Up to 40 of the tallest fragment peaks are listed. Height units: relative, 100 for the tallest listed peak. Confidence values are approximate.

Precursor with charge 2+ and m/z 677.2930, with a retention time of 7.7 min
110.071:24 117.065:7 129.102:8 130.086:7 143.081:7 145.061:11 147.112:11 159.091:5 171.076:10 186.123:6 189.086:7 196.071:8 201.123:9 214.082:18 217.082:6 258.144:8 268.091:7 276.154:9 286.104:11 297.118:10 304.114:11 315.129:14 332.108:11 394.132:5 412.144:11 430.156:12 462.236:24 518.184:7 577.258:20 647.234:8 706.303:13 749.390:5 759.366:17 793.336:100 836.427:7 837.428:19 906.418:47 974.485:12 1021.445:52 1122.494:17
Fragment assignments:
* 147.11 = y1
* 276.15 = y2
* 462.24 = y3
* 577.26 = y4
* 706.30 = y5
* 793.34 = y6
* 906.42 = y7
* 1021.45 = y8
* 1122.49 = y9
* 145.06 = b2
* 129.10 = y1-H2O
* 130.09 = y1-NH3
* 258.14 = y2-H2O
* 214.08 = b3-H2O
* 315.13 = b4-H2O
* 430.16 = b5-H2O
* 117.07 = a2
* 171.08 = internal-ST-H2O
* 189.09 = internal-ST
* 201.12 = internal-IS
* 217.08 = internal-TD
* 286.10 = internal-STD-H2O
* 304.11 = internal-STD
* 332.11 = internal-SED
* 518.18 = internal-SEDW
* 159.09 = immonium W
Possible sequences:
* GSSTDISEDWEK: secure, 99%
Matched intensity: 76%
Cleavages seen: 10 of 11
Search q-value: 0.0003
Observed mass: 1352.571 Da
Order not shown by the fragments: G1-S2

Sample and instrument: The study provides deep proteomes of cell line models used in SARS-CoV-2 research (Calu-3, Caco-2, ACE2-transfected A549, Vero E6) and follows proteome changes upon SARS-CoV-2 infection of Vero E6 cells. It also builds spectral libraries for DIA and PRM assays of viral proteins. Experimental condition: material: cells. Cleavage enzyme: trypsin. Tandem mass spectra were obtained on Orbitrap Fusion Lumos.